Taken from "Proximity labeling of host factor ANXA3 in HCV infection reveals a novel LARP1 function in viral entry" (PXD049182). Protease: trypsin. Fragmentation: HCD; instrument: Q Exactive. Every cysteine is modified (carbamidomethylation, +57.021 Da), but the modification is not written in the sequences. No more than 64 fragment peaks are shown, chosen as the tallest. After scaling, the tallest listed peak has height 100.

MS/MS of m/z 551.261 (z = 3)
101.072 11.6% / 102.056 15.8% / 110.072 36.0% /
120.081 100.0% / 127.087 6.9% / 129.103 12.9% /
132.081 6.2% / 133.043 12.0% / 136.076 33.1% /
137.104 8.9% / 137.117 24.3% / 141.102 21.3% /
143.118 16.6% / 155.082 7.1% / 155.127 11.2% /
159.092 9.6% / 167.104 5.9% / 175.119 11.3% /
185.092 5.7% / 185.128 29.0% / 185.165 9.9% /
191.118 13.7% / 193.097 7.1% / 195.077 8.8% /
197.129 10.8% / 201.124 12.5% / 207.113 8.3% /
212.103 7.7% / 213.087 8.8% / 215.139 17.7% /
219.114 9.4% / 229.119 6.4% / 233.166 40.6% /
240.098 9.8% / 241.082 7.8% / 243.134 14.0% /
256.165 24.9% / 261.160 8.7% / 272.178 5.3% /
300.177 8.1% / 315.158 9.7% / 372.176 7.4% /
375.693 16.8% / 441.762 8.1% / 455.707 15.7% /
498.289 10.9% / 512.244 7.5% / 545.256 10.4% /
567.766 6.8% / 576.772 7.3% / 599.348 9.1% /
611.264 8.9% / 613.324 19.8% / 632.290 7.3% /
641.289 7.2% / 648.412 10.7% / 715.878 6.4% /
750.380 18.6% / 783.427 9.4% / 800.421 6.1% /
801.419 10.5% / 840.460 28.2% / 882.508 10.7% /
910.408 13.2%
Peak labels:
m/z 110.072: immonium H
m/z 185.128: y1
m/z 256.165: y2
m/z 613.324: y5
m/z 750.380: y6
m/z 375.693: y6(2+)
m/z 102.056: immonium E
m/z 455.707: y7(2+)
m/z 910.408: y7
m/z 133.043: immonium C(cam)
m/z 101.072: a1
m/z 498.289: y4
m/z 545.256: prec-H2O(3+)
m/z 240.098: b2-H2O
m/z 611.264: b5-H2O
m/z 241.082: b2-NH3
m/z 512.244: y8(2+)
m/z 372.176: int(ELE)
m/z 576.772: y9(2+)
m/z 632.290: y10-H2O(2+)
m/z 641.289: y10(2+)
m/z 567.766: y9-H2O(2+)
Call: QELEEICHDLEAR[+10.0083]
Match probability: 99%
Intensity explained: 34%; Bond coverage: 9 of 12; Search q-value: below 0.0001; From protein: Myosin-9 (MYH9, P35579); Protein positions: 911-923; Neutral mass: 1650.761 Da